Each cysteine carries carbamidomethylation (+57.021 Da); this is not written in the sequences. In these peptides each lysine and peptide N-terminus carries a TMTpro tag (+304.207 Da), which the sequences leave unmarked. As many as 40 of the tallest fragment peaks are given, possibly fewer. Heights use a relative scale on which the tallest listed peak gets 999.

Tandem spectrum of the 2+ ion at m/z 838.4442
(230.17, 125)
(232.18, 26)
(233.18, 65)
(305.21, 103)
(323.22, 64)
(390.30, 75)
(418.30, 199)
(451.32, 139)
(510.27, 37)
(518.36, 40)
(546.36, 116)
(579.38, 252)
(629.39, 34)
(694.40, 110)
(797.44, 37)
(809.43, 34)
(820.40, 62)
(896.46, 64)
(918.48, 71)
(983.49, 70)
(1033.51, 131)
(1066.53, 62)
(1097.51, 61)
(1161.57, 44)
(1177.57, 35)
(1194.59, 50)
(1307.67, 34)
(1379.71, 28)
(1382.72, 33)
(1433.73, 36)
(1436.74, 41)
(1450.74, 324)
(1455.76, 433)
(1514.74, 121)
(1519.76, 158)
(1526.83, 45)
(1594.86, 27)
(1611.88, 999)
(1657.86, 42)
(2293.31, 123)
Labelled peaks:
579.38 → y3
418.30 → b1
451.32 → y1
1033.51 → b7-CH4SO
546.36 → b2
694.40 → y4
305.21 → intact tag
390.30 → a1
918.48 → b6-CH4SO
983.49 → y7
896.46 → y6
1066.53 → y8-CH4SO
1097.51 → b7
1194.59 → y9-CH4SO
1161.57 → b9-CH4SO
518.36 → a2
629.39 → b3-CH4SO
809.43 → y5
Putative IDs: {"LQM[+15.9949]SSDDGAK": "99%"}
Modifications: oxidation on M3 | Chemical formula: C57[13C]14H120N14[15N]4O25S | Calculated monoisotopic mass: 1674.8744 Da | Precursor mass error: -0.3 ppm | Matched intensity: 36% | Bond coverage: 8 of 9 | Protein's organism: Python bivittatus | Precursor neutral mass: 1674.874 Da

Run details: Sample from Python bivittatus. The sample: material: heart ventricle tissue; mixed: pooled feeding timepoints (TMT multiplex). The sample was digested using trypsin. Source instrument: Q Exactive HF-X. The peak lists were processed by MaxQuant, which moves fragments of known charge to their 1+ m/z.